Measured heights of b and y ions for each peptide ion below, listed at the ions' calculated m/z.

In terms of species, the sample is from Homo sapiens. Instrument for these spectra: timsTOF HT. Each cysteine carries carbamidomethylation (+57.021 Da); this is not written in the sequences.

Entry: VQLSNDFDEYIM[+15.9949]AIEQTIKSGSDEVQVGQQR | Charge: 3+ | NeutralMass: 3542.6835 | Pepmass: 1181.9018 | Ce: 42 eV
#m/e|Relative|Annotation
341.218|68|b3+
428.250|76|b4+
587.326|26|y5+
657.320|37|b6+
715.385|58|y6+
814.453|31|y7+
919.416|62|b8+
944.972|50|y17++
1037.032|100|y19++
1167.092|44|y21++
1200.075|34|b21++
1248.624|40|y22++
1324.606|43|b11+
1370.658|25|y24++
1415.160|42|b25++
1444.193|43|y25++
1528.724|56|b27++
1602.244|40|y28++

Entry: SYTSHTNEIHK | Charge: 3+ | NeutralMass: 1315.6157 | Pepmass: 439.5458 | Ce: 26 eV
#m/e|Relative|Annotation
284.172|40|y2+
397.256|68|y3+
439.728|63|y7++
483.244|24|y8++
533.767|100|y9++
615.299|36|y10++
640.341|17|y5+
741.389|35|y6+
878.448|36|y7+
920.374|37|b8+
965.480|33|y8+

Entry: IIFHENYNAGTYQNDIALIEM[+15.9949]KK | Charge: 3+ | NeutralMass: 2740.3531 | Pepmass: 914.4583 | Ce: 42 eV
#m/e|Relative|Annotation
422.243|59|y3+
481.291|50|y8++
551.286|59|y4+
551.769|40|b9++
595.826|87|y10++
630.804|100|b11++
640.345|35|b5+
664.370|74|y5+
741.387|53|y12++
754.388|79|b6+
777.454|45|y6+
848.491|24|y7+
917.452|62|b7+
1031.495|47|b8+
1076.602|42|y9+
1102.532|38|b9+
1184.566|86|y20++
1423.664|38|b12+

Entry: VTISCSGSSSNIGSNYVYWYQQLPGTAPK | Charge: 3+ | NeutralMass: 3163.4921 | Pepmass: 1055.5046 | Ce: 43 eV
#m/e|Relative|Annotation
201.123|62|b2+
244.166|37|y2+
315.203|34|y3+
401.239|70|b4+
470.267|68|y9++
551.798|49|y10++
561.270|83|b5+
570.325|100|y6+
644.838|63|y11++
683.409|37|y7+
705.324|28|b7+
726.370|67|y12++
792.356|64|b8+
811.467|35|y8+
879.388|33|b9+
939.526|53|y9+
966.420|31|b10+
1080.463|64|b11+
1100.047|43|y19++
1102.589|62|y10+
1193.547|70|b12+
1288.668|24|y11+
1337.600|37|b14+
1382.637|57|y25++
1451.732|39|y12+
1614.706|43|b16+

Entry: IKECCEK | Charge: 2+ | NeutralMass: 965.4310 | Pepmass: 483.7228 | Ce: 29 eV
#m/e|Relative|Annotation
242.186|2|b2+
276.155|4|y2+
371.229|6|b3+
436.186|20|y3+
531.260|8|b4+
596.217|53|y4+
691.290|4|b5+
725.259|100|y5+
820.333|5|b6+
853.354|31|y6+

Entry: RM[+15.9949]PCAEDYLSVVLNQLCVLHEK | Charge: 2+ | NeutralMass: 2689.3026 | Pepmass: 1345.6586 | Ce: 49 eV
#m/e|Relative|Annotation
413.214|56|y3+
876.334|37|b7+
1140.583|26|y9+
1152.481|43|b9+
1253.667|49|y10+
1338.582|46|b11+
1352.735|100|y11+